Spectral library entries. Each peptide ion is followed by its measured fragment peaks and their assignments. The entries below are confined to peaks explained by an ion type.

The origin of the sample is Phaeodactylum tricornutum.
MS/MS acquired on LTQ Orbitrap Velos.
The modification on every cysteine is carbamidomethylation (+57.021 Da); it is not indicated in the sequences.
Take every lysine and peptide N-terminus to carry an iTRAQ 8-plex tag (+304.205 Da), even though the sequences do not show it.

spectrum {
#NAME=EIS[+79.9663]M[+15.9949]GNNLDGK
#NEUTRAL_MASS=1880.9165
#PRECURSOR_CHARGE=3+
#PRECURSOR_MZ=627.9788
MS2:
305.210 = 0.18 <whole tag>
434.250 = 0.80 <b1>
451.310 = 0.34 <y1>
508.337 = 1.00 <y2>
547.336 = 0.27 <b2>
605.341 = 0.16 <y3-H2O>
623.361 = 0.90 <y3>
736.440 = 0.19 <y4>
1048.500 = 0.12 <b7-H3PO4>
}
Assignment confidence: 99%